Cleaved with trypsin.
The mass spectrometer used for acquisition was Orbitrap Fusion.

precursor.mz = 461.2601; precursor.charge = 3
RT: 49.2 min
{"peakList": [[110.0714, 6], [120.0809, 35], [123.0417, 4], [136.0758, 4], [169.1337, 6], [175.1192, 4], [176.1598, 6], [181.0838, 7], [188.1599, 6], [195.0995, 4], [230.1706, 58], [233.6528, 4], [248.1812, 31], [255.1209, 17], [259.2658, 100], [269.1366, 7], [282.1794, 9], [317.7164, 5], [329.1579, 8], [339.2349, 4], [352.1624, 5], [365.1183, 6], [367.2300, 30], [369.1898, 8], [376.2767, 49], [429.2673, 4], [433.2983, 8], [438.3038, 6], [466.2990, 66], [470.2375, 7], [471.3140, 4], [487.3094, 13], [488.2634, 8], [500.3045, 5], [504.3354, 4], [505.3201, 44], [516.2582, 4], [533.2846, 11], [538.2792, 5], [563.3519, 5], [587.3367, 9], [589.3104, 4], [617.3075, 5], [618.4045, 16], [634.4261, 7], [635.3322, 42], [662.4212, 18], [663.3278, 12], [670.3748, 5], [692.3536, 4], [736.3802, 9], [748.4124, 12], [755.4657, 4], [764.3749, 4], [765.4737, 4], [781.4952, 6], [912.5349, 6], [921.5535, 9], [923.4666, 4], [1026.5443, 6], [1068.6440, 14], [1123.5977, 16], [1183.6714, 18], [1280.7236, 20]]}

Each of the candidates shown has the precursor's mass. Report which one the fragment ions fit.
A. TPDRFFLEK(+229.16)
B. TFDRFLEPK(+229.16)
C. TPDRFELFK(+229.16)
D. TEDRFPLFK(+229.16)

A = TPDRFFLEK(+229.16). For the b and y ions, the match counts are 11 for A, 2 for B, 8 for C and 2 for D.

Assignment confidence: 0.99
Assigned peaks: imm F 120.0809, cleaved tag 230.1706, internal-PDR 369.1898, y1 376.2767, b4 470.2375, y2-18 487.3094, y2 505.3201, internal-PDRF 516.2582, a5 589.3104, b5 617.3075, y3 618.4045, internal-PDRFF 663.3278, a6 736.3802, b6 764.3749, y4 765.4737, y5 912.5349, y6 1068.6440, y7 1183.6714, y8 1280.7236